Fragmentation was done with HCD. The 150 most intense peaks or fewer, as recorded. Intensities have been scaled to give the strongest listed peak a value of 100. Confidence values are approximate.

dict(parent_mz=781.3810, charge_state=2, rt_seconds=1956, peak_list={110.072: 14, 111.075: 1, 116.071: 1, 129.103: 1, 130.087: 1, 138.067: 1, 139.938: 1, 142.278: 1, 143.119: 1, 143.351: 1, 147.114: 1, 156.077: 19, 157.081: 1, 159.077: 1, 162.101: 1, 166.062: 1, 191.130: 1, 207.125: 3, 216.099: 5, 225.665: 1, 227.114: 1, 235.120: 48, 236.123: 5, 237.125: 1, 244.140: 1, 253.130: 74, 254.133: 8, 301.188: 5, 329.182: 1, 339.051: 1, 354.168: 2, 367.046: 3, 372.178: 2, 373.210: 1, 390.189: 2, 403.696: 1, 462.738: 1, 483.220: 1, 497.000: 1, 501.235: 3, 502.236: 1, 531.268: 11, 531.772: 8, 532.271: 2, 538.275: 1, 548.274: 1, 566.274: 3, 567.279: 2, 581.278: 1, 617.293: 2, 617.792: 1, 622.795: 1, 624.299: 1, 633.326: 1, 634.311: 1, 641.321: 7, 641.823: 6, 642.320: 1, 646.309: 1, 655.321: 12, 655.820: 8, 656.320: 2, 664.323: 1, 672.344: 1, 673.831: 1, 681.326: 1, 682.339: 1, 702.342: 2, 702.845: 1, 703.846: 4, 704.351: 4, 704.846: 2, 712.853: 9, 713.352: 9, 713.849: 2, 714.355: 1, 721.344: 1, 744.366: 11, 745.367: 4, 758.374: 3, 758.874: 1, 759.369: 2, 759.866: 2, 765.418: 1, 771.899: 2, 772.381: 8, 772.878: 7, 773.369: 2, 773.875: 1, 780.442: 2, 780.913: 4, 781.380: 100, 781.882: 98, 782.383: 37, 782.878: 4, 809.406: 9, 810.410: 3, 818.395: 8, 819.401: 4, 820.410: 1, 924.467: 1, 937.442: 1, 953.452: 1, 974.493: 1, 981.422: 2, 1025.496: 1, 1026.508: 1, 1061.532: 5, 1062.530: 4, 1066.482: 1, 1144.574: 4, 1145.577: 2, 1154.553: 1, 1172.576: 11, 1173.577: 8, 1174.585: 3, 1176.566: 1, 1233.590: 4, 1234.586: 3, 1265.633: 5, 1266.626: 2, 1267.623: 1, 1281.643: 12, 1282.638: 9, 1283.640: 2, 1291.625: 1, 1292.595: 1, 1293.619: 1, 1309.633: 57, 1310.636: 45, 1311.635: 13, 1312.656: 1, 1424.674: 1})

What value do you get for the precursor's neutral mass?
1560.747 Da, where the mass equals 2 times (m/z − 1.00728).

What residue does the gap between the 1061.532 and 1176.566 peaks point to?
Taking the difference yields 115.034, in agreement with aspartate (D), residue mass 115.027.

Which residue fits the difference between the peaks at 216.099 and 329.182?
The peaks are 113.083 apart, matching leucine or isoleucine (L/I) with residue mass 113.084.

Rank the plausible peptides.
  TGGIGDSRPPSFHPH (very strong, 99%)

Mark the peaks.
110.072 -> imm. H, 111.075 -> imm. H iso1, 138.067 -> y1-H2O, 156.077 -> y1, 157.081 -> y1 iso1, 159.077 -> b2, 216.099 -> b3, 235.120 -> y2-H2O, 236.123 -> y2-H2O iso1, 237.125 -> y2-H2O iso2, 244.140 -> internal SR, 253.130 -> y2, 254.133 -> y2 iso1, 301.188 -> a4, 329.182 -> b4, 372.178 -> y3-H2O, 390.189 -> y3, 483.220 -> b6-H2O, 501.235 -> b6, 502.236 -> b6 iso1, 531.268 -> y9²⁺, 531.772 -> y9²⁺ iso1, 532.271 -> y9²⁺ iso2, 566.274 -> internal PPSFH, 567.279 -> internal PPSFH iso1, 617.293 -> y11²⁺, 617.792 -> y11²⁺ iso1, 646.309 -> b13-H2O²⁺, 655.321 -> b13²⁺, 655.820 -> b13²⁺ iso1, 656.320 -> b13²⁺ iso2, 673.831 -> y12²⁺, 702.342 -> y13²⁺, 702.845 -> y13²⁺ iso1, 703.846 -> b14²⁺, 704.351 -> b14²⁺ iso1, 704.846 -> b14²⁺ iso2, 721.344 -> y6, 744.366 -> b8, 745.367 -> b8 iso1, 772.381 -> precursor-H2O²⁺, 772.878 -> precursor-H2O²⁺ iso1, 781.380 -> precursor²⁺, 781.882 -> precursor²⁺ iso1, 782.383 -> precursor²⁺ iso2, 782.878 -> precursor²⁺ iso3, 818.395 -> y7, 819.401 -> y7 iso1, 820.410 -> y7 iso2, 974.493 -> y8, 1025.496 -> b11, 1026.508 -> b11 iso1, 1061.532 -> y9, 1062.530 -> y9 iso1, 1144.574 -> a12, 1145.577 -> a12 iso1, 1154.553 -> b12-H2O, 1172.576 -> b12, 1173.577 -> b12 iso1, 1174.585 -> b12 iso2, 1176.566 -> y10, 1233.590 -> y11, 1234.586 -> y11 iso1, 1281.643 -> a13, 1282.638 -> a13 iso1, 1283.640 -> a13 iso2, 1291.625 -> b13-H2O, 1292.595 -> b13-NH3, 1309.633 -> b13, 1310.636 -> b13 iso1, 1311.635 -> b13 iso2

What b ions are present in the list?
b2, b3, b4, b6, b8, b11, b12, b13 and b14.